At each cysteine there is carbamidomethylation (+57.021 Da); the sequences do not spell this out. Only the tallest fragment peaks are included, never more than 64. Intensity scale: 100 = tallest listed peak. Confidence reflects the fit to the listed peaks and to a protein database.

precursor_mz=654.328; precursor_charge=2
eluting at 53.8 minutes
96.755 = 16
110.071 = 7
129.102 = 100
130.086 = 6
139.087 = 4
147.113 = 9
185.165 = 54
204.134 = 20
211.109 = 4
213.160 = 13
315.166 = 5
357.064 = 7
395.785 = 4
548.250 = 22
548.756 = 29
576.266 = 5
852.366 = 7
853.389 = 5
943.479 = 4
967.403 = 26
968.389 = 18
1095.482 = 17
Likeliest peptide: IVKDFEENEGK
Probability: 99%
PTMs: none; Molecular formula: C57H90N14O21; Matched intensity: 82%; Backbone bonds with an ion: 6 of 10; Source protein: Choline/carnitine acyltransferase domain-containing protein (TRIADDRAFT_50581, B3S2C0); Protein positions: 41-51; Precursor neutral mass: 1306.641 Da
Ion assignments: y1-H2O = 129.102 | y1-NH3 = 130.086 | y1 = 147.113 | a2 = 185.165 | y2 = 204.134 | b2 = 213.160 | y3-H2O = 315.166 | y9^2 = 548.250 | y9^2 isotope = 548.756 | y5 = 576.266 | y7 = 852.366 | y8 = 967.403 | y9 = 1095.482

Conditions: Derived from Trichoplax sp. H2. Experimental condition: material: whole animals. Protein digestion was performed with trypsin. Instrument: Q Exactive (fragmentation by HCD).